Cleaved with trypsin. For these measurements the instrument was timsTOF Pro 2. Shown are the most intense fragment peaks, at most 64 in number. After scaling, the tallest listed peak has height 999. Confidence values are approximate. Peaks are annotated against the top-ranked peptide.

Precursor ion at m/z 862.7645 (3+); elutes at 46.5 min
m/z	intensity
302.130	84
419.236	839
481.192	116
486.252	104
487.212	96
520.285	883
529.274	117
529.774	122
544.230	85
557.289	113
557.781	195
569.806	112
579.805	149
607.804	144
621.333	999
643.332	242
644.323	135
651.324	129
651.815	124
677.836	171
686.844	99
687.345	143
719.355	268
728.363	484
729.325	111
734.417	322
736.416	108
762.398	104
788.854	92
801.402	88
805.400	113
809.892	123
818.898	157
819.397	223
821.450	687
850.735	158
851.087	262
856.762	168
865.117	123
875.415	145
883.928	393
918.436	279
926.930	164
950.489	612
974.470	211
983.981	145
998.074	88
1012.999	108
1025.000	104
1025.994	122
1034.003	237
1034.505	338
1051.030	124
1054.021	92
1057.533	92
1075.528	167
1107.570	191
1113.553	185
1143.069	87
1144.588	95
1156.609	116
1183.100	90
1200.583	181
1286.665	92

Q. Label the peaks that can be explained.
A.
ion	m/z
y3 +PFR	419.24
y4 +T	520.29
y5 +T	621.33
y6 +L	734.42
y7 +S	821.45
y8 +E	950.49
y9 +Y	1113.55
y9²⁺	557.29
y10²⁺ +T	607.80
y11²⁺ +S	651.32
y19²⁺	1107.57
y20²⁺ +A	1143.07
y21²⁺ +D	1200.58
b3 +SVD	302.13
b5 +AN	487.21
b6 +G	544.23
b10	1057.53
b10²⁺	529.27
b11 +V	1156.61
b12²⁺ +E	643.33
b13²⁺ +S	686.84
b15²⁺ +TY	818.90
b17²⁺ +ES	926.93
b19²⁺ +LT	1034.00
b11-H2O²⁺	569.81
b13-H2O²⁺	677.84
b14-H2O²⁺	728.36
b15-H2O²⁺	809.89
b17-NH3²⁺	918.44
b18-H2O²⁺	974.47
b19-H2O²⁺	1025.00
b20-H2O²⁺	1075.53
precursor-H2O³⁺	856.76
internal-ESTY	481.19
b10²⁺ isotope	529.77
b13²⁺ isotope	687.35
b15²⁺ isotope	819.40
b19²⁺ isotope	1034.51

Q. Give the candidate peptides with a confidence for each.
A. SVDANGRPLFVESTYESLTTPFR (firm, 99%)

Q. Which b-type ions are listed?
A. b3, b5, b6, b10, b11, b12, b13, b15, b17 and b19.